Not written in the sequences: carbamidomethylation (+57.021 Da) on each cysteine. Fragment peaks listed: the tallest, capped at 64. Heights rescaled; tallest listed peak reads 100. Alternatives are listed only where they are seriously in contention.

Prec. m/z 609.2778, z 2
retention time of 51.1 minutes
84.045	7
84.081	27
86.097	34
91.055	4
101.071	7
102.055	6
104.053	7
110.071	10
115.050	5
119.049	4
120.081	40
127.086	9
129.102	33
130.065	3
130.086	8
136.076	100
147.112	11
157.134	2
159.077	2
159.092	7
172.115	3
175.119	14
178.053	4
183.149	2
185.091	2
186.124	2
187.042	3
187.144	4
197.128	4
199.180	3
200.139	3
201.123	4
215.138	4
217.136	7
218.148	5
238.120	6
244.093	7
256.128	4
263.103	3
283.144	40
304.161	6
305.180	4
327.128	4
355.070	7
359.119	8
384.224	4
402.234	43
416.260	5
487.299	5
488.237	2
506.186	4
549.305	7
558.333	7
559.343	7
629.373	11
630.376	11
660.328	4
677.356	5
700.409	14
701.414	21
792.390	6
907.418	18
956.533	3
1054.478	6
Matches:
1. YFDDQFPSAK, 99%
Molecular formula: C57H76N12O18
Precursor mass error: +0.8 ppm
Taxon: Dreissena polymorpha
Order not shown by the fragments: none
Peak annotations:
147.112,y1
218.148,y2
305.180,y3
402.234,y4
549.305,y5
677.356,y6
792.390,y7
907.418,y8
1054.478,y9
129.102,y1-H2O
130.086,y1-NH3
200.139,y2-H2O
201.123,y2-NH3
384.224,y4-H2O
660.328,y6-NH3
283.144,a2
159.077,internal SA
185.091,internal PS
238.120,internal PSA-H2O
244.093,internal DQ
256.128,internal PSA
263.103,internal FD
359.119,internal DDQ
506.186,internal FDDQ
84.045,immonium Q-NH3
84.081,immonium K-NH3
101.071,immonium Q
120.081,immonium F
136.076,immonium Y

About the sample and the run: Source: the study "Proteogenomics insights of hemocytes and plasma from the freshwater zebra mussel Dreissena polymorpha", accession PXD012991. The sample originates from Dreissena polymorpha. Enzymatic digestion was performed using trypsin. For these measurements the instrument was Q Exactive.